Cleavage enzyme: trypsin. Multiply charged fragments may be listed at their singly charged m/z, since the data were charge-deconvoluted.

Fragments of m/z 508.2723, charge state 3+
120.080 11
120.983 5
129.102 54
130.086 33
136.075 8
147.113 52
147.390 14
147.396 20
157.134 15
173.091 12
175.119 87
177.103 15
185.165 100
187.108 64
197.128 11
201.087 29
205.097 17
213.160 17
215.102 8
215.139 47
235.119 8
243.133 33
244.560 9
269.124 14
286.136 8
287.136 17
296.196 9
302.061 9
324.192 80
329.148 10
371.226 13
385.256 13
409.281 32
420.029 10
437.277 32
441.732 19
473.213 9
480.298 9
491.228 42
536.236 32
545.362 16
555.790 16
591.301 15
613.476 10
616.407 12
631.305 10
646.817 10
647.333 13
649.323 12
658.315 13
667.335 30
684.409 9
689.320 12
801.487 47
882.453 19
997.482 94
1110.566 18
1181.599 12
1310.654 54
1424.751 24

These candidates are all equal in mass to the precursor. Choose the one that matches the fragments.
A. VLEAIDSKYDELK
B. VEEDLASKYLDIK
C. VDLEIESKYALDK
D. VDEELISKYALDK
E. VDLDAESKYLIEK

Result: A, VLEAIDSKYDELK. Matched b and y ions per candidate: 11 for A, 1 for B, 2 for C, 2 for D and 2 for E.

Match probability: 0.99
Peaks accounted for: {"129.102": "y(1)-H2O", "130.086": "y(1)-NH3", "136.075": "immonium Y", "147.113": "y(1)", "173.091": "int. EA-CO", "185.165": "a(2)", "201.087": "int. EA", "213.160": "b(2)", "215.139": "int. LE-CO", "243.133": "int. LE", "324.192": "b(3)-H2O", "371.226": "y(3)-H2O", "441.732": "y(7)^2", "536.236": "int. KYDE", "555.790": "y(9)^2", "591.301": "y(10)^2", "646.817": "y(11)-H2O^2", "649.323": "y(5)-H2O", "667.335": "y(5)", "882.453": "y(7)", "997.482": "y(8)", "1110.566": "y(9)", "1181.599": "y(10)", "1310.654": "y(11)"}